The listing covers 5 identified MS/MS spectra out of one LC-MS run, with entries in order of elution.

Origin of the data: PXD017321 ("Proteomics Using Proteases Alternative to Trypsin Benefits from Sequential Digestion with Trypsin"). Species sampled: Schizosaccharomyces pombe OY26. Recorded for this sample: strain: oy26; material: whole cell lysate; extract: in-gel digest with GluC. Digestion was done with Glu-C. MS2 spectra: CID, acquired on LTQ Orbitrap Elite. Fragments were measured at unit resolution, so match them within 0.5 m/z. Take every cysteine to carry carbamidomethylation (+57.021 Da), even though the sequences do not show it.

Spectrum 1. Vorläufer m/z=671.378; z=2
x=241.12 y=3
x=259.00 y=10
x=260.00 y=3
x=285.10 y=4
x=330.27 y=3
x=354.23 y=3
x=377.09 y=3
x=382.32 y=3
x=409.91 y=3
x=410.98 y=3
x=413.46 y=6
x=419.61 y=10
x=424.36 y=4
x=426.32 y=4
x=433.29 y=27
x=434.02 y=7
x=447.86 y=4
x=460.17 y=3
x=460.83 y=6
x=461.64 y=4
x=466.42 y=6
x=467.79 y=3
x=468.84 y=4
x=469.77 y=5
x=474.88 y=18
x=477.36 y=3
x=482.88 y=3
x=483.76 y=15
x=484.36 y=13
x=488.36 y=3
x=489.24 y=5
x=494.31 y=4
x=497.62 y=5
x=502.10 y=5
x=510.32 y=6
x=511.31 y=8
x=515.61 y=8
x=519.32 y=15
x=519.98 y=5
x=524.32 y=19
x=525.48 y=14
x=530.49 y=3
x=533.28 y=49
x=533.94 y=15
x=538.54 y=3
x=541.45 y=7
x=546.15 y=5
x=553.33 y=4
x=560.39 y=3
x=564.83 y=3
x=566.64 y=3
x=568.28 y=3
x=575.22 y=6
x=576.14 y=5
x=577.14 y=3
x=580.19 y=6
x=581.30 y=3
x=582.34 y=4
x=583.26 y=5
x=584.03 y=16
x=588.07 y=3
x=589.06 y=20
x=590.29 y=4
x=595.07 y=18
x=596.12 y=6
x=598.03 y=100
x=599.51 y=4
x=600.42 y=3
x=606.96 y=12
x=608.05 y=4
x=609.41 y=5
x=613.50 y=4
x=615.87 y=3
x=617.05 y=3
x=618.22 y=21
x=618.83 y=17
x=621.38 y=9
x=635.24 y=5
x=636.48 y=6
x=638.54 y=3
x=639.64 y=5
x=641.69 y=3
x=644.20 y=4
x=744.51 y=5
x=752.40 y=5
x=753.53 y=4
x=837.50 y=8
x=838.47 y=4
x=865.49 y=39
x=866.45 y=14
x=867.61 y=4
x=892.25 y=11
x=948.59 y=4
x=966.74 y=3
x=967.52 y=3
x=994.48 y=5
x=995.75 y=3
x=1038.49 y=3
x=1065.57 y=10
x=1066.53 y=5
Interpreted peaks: b2 +RK = 285.10, b4 +KA = 484.36, b5 +G = 541.45, b8 +GPG = 752.40, b9 +I = 865.49, b9^2+ = 433.29, b10^2+ +T = 483.76, b11 +V = 1065.57, b11^2+ = 533.28, y2-18 = 259.00, b5-17 = 524.32, b10-18 = 948.59, b12^2+ or b6 = 598.03, b9 isotope = 866.45, b11 isotope = 1066.53
Candidate peptides:
1. RKKAGGPGITVEE: 99%
Modifications: none
Matched intensity: 40%
Bond coverage: 7 of 12
Observed mass: 1340.741 Da

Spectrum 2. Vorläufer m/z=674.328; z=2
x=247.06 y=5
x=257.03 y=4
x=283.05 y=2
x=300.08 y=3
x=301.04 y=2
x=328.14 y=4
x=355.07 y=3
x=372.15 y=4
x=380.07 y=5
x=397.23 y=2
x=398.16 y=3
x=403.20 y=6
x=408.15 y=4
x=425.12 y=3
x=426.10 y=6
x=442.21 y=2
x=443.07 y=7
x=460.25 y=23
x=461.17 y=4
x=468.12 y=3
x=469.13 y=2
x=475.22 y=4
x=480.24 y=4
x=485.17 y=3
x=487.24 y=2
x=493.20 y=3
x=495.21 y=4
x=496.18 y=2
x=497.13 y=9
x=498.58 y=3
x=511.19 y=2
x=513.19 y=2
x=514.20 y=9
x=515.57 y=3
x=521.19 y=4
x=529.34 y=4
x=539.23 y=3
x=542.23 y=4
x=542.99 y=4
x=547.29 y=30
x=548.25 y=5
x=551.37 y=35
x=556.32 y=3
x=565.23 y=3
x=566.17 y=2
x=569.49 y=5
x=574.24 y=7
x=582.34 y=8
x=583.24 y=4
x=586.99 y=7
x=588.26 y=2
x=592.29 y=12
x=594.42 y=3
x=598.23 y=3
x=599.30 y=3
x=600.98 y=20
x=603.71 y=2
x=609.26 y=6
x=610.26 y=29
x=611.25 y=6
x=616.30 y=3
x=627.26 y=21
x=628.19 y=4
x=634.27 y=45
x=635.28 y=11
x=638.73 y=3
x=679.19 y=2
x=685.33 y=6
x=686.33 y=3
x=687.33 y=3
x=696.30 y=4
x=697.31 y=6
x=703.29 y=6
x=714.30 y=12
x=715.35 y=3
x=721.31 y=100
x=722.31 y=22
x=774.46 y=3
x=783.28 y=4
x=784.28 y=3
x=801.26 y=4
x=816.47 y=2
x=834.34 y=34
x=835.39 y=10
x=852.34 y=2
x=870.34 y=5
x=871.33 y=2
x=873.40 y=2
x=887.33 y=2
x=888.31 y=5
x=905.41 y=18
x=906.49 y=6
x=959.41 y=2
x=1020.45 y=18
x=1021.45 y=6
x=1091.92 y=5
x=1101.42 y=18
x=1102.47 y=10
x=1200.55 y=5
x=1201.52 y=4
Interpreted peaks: y2 +VE = 247.06, y3 +R = 403.20, y4 +G = 460.25, y5 +S = 547.29, y6 +S = 634.27, y7 +S = 721.31, y8 +L = 834.34, y9 +A = 905.41, y10 +D = 1020.45, b3 +AAN = 257.03, b4 +A = 328.14, b5 +D = 443.07, b6 +A = 514.20, b7 +L = 627.26, b8 +S = 714.30, b9 +S = 801.26, b12 +SGR = 1101.42, b12^2+ = 551.37, b13 +V = 1200.55, b13^2+ = 600.98, y4-18 = 442.21, y6-18 = 616.30, y7-18 = 703.29, y8-18 = 816.47, b5-18 = 425.12, b5-17 = 426.10, b6-17 = 497.13, b7-18 = 609.26, b7-17 = 610.26, b8-18 = 696.30, b8-17 = 697.31, b9-18 = 783.28, b10-18 = 870.34, a4 = 300.08, y4 isotope = 461.17, y5 isotope = 548.25, b7-17 isotope = 611.25, b7 isotope = 628.19, y6 isotope = 635.28, b8 isotope = 715.35, y7 isotope = 722.31, y8 isotope = 835.39, y9 isotope = 906.49, y10 isotope = 1021.45, b12 isotope = 1102.47, b13 isotope = 1201.52
Candidate peptides:
1. AANADALSSSGRVE: 99%
Modifications: none
Matched intensity: 76%
Bond coverage: 11 of 13
Observed mass: 1346.641 Da

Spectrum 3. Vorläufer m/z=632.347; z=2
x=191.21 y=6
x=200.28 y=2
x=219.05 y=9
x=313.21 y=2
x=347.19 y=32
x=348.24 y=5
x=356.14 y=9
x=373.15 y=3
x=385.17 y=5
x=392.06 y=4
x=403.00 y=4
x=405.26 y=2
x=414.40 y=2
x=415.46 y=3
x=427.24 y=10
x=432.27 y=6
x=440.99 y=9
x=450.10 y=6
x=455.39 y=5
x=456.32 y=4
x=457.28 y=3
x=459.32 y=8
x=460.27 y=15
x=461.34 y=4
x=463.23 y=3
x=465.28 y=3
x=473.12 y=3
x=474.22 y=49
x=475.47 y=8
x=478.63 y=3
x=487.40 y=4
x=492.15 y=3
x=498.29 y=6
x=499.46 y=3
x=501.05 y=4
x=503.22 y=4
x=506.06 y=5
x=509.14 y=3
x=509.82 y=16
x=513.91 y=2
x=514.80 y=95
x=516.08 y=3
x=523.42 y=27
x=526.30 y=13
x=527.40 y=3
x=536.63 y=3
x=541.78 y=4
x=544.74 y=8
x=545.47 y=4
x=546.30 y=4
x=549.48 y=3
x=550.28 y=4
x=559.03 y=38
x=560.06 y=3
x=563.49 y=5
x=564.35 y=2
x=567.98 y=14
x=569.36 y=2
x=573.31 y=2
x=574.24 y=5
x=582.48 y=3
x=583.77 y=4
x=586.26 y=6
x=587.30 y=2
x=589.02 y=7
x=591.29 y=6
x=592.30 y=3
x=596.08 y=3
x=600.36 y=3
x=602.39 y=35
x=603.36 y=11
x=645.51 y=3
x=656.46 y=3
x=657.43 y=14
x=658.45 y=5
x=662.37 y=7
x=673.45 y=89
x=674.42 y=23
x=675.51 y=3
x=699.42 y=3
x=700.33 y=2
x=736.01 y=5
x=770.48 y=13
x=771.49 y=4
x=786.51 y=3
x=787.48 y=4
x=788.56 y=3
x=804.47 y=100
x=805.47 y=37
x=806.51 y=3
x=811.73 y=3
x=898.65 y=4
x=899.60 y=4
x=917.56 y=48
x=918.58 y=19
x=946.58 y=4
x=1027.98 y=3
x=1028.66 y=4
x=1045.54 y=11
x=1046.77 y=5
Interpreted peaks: y4 = 474.22, y5 +K = 602.39, y6 +A = 673.45, y7 +M = 804.47, y8 +L = 917.56, y8^2+ = 459.32, y9 +Q = 1045.54, b3 +FAQ = 347.19, b4 +L = 460.27, b5 +M = 591.29, b6 +A = 662.37, b8 +KR = 946.58, y7-18 = 786.51, y8-18 = 899.60, b5-18 = 573.31, b5-17 = 574.24, a2 = 191.21, a4 = 432.27, y2 or b2 = 219.05, y9^2+ or b9^2+ = 523.42, y10^2+ or b10^2+ = 559.03, b4 isotope = 461.34, y5 isotope = 603.36, y6 isotope = 674.42, y7 isotope = 805.47, y8 isotope = 918.58
Candidate peptides:
1. FAQLMAKRVAE: 99%
Modifications: none
Matched intensity: 58%
Bond coverage: 7 of 10
Observed mass: 1262.679 Da

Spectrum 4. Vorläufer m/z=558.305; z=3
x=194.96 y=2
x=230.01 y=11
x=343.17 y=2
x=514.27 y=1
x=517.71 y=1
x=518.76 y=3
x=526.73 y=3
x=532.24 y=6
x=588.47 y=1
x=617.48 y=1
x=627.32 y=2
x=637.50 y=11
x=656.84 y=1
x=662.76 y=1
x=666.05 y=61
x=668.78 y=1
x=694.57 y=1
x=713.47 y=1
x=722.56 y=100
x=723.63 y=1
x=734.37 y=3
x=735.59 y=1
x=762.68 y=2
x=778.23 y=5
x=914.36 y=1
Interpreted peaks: y6 = 734.37, y12^2+ = 637.50, y13^2+ +G = 666.05, y14^2+ +I = 722.56, b2 +TQ = 230.01, y15-17^2+ = 778.23, y15-18^3+ = 518.76
Candidate peptides:
1. TQIGPSGGLKGYLRPE: 90%
Modifications: none
Matched intensity: 86%
Bond coverage: 4 of 15
Observed mass: 1671.893 Da

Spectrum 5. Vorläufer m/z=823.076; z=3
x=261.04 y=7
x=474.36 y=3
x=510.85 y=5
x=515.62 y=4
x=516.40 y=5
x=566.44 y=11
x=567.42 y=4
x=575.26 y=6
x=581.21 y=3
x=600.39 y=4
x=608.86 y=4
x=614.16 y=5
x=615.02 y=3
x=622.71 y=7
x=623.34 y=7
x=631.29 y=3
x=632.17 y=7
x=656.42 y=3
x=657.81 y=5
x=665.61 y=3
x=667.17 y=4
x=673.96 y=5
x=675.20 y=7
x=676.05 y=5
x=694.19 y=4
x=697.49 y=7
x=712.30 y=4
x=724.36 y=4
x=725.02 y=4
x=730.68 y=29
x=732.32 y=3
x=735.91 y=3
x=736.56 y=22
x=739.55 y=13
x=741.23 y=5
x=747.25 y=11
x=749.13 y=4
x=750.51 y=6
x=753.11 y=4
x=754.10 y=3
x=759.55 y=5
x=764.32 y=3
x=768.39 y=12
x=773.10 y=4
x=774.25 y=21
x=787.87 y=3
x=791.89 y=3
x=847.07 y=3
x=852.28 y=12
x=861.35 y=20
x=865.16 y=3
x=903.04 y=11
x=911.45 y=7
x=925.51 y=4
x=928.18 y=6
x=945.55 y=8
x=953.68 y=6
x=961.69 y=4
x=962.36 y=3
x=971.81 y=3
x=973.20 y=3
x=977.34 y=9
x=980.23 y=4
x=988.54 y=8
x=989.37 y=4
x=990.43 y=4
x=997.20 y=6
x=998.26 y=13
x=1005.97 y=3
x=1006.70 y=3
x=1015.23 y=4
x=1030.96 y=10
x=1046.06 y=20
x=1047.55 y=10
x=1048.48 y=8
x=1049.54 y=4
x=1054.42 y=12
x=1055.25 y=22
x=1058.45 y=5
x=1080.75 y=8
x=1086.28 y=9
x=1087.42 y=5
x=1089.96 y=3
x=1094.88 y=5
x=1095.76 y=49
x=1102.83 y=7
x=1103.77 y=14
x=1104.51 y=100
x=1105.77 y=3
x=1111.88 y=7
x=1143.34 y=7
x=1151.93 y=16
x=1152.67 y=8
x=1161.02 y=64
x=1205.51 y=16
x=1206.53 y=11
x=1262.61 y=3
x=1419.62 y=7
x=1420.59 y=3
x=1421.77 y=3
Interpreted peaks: y2 +LE = 261.04, y4 +NV = 474.36, y9 = 990.43, y11 +SQ = 1205.51, y13 +TI = 1419.62, b7 = 764.32, b12 = 1262.61, b14^2+ +SQ = 739.55, b17^2+ +GWT = 911.45, b20^2+ +TAN = 1054.42, b21^2+ +V = 1104.51, b22^2+ +L = 1161.02, b11-18^2+ = 566.44, y7 or b7-17 = 747.25, b8-17 or b16^2+ = 861.35, b22-18^2+ or b22-17^2+ = 1151.93, y11 isotope = 1206.53, y13 isotope = 1420.59
Candidate peptides:
1. TSFNDKANGLTISQGWTTANVLE: 99%
Modifications: none
Matched intensity: 35%
Bond coverage: 9 of 22
Observed mass: 2466.206 Da